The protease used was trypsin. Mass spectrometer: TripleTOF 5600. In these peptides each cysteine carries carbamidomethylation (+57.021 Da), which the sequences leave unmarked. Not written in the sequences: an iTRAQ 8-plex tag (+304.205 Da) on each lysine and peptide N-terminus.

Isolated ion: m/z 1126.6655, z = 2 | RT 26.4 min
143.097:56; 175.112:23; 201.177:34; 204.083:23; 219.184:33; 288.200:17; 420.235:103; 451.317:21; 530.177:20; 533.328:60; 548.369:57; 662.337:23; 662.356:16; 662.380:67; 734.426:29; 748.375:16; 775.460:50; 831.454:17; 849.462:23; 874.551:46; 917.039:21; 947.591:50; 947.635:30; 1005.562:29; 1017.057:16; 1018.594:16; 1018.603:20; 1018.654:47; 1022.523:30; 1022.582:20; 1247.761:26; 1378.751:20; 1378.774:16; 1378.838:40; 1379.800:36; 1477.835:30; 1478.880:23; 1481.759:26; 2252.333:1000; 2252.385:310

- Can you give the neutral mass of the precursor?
  Taking the proton mass 1.00728 off the m/z and then multiplying by 2 gives 2251.316 Da.

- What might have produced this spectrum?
  DIELVMTQAGVSRPK
ID confidence: 0.99

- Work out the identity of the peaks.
  420.235,b(1)
451.317,y(1)
533.328,b(2)
548.369,y(2)
662.356,b(3)
775.460,b(4)
917.039,y(14)++
947.591,y(6)
1005.562,b(6)
1247.761,y(9)
1378.774,y(10)
1477.835,y(11)

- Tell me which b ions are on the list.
  b1, b2, b3, b4 and b6.

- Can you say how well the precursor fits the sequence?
  By calculation the m/z is 1126.6483, which means an error of +15.3 ppm.

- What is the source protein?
  NAC-A/B domain-containing protein (Ahy_B10g106287, A0A444XAE3), residues 204 to 218; it is shared, with other genes numbering 1.